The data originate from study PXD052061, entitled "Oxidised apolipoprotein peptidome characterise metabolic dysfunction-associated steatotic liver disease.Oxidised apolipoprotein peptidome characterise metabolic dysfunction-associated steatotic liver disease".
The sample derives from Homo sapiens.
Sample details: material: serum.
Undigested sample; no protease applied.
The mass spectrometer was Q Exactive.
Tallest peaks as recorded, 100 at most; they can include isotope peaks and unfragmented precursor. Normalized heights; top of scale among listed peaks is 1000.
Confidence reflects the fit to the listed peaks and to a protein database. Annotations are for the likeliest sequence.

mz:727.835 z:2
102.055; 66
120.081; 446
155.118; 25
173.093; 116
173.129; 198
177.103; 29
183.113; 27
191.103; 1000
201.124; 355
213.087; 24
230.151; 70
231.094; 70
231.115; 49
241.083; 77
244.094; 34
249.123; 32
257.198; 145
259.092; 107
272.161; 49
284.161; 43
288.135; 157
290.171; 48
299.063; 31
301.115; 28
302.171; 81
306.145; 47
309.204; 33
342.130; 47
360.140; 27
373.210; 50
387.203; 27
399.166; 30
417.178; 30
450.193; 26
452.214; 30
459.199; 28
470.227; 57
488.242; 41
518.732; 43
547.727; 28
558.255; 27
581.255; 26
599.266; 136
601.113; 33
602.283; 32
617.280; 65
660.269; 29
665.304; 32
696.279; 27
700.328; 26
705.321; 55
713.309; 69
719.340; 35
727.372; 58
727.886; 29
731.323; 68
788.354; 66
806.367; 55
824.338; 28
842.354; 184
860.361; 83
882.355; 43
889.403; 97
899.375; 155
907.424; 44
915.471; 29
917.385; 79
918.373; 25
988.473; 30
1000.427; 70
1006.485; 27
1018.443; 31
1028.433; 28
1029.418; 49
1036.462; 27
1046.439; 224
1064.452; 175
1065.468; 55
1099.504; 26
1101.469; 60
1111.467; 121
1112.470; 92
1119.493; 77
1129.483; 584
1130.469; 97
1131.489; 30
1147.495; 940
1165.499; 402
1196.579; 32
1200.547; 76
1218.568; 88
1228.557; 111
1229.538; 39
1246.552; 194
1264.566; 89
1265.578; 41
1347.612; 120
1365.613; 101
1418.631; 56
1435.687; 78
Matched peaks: y2 (191.103) | y3 (290.171) | y11 (1196.579) | b2 (259.092) | b3 (360.140) | b4 (488.242) | b5 (617.280) | b6 (731.323) | b7 (860.361) | b8 (917.385) | b8++ (459.199) | b9 (1064.452) | b10 (1165.499) | b11 (1264.566) | b12 (1365.613) | y2-H2O (173.093) | y3-H2O (272.161) | y4-H2O (373.210) | b2-H2O (241.083) | b3-H2O (342.130) | b4-H2O (470.227) | b5-H2O (599.266) | b6-H2O (713.309) | b7-H2O (842.354) | b8-H2O (899.375) | b8-H2O++ (450.193) | b9-H2O (1046.439) | b10-H2O (1147.495) | b11-H2O (1246.552) | b12-H2O (1347.612) | a1 (102.055) | a2 (231.094) | a9 (1036.462) | internal-TV-CO (173.129) | internal-TV-H2O (183.113) | internal-TV (201.124) | internal-TK (230.151) | internal-FT-H2O (231.115) | internal-EN (244.094) | internal-FT (249.123) | internal-TVT-H2O (284.161) | internal-GFT-H2O (288.135) | internal-NEG (301.115) | internal-TVT (302.171) | internal-GFT (306.145) | immonium F (120.081) | b11 iso1 (1265.578)
Ranked matches:
  EETKENEGFTVTA	99%
Mods: none; Calculated monoisotopic mass: 1453.6573 Da; Matched intensity: 68%; Bonds covered: 11 of 12; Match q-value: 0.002; Organism: Homo sapiens; Neutral mass: 1453.655 Da; Order not fixed by the main ion series: none